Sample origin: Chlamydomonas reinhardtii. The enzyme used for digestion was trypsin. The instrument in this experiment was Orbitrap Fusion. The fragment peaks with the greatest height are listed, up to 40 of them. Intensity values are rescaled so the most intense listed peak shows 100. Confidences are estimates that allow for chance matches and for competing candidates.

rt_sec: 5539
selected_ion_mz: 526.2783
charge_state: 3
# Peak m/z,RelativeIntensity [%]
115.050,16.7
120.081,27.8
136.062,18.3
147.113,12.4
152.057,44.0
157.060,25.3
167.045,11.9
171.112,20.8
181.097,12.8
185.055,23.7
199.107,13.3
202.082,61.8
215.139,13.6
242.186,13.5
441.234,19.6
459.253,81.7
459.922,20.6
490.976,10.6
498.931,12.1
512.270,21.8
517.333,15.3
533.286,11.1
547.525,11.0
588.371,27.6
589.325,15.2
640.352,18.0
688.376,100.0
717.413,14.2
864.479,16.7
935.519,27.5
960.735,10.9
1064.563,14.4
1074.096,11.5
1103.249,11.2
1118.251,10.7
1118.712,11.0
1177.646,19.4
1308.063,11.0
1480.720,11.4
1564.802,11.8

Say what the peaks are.
120.081 is imm. F, 147.113 is y1, 171.112 is internal PT-CO, 181.097 is internal PT-H2O, 185.055 is b2-NH3, 199.107 is internal PT, 202.082 is b2, 215.139 is internal TL, 242.186 is internal LK, 441.234 is internal PTLE, 459.253 is y8-H2O++, 512.270 is internal PTLEA, 517.333 is y4, 588.371 is y5, 589.325 is y10++, 688.376 is y12++, 717.413 is y6, 864.479 is y7, 935.519 is y8, 1064.563 is y9, 1177.646 is y10

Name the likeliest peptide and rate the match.
SNPTLEAFEAELKK
Certainty: 99%
Close rivals: -

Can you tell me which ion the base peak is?
What appears at m/z 688.376 is y12++, namely the last 12 residues (PTLEAFEAELKK), charge 2+.

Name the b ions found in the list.
b2.

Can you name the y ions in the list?
y1, y4, y5, y6, y7, y8, y9, y10 and y12.

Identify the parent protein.
Dynein gamma chain, flagellar outer arm (ODA2, Q39575), residues 1003 to 1016.